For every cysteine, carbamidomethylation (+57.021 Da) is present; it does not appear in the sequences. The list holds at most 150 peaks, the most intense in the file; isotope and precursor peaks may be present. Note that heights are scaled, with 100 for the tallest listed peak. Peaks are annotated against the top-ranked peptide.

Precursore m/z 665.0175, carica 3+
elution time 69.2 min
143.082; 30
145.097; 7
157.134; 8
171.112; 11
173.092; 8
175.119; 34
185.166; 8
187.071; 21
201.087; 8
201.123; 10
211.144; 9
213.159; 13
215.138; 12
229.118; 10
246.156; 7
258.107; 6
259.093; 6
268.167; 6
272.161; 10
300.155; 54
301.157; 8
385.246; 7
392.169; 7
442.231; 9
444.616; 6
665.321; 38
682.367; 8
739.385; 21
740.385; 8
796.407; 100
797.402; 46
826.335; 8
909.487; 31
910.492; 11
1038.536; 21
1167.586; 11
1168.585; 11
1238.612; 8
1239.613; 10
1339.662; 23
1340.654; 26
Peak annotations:
  175.119 y1
  246.156 y2
  682.367 y6
  739.385 y7
  796.407 y8
  909.487 y9
  1038.536 y10
  1167.586 y11
  1238.612 y12
  1339.662 y13
  143.082 b2
  442.231 b5
  145.097 internal TA-CO
  171.112 internal IG
  173.092 internal TA
  185.166 internal IV-CO
  187.071 internal GE
  201.087 internal AE
  201.123 internal VT
  213.159 internal IV
  259.093 internal EE
  272.161 internal VTA
  300.155 internal IGE
  385.246 internal IVTA
  301.157 internal IGE+i
  740.385 y7+i
  910.492 y9+i
  1168.585 y11+i
  1239.613 y12+i
  1340.654 y13+i
Peptide matches:
#1 AAIGEIVTAEELGGGELHAR (prob. 99%)
Theoretical neutral mass: 1992.0276 Da
Precursor mass error: +1.5 ppm
Bond coverage: 12 of 19
Measured neutral mass: 1992.031 Da

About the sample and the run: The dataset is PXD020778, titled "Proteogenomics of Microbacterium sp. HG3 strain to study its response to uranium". The specimen is from Microbacterium sp. Experimental condition: strain: HG3. The protein sample was treated with trypsin for digestion. These spectra were measured on Q Exactive HF.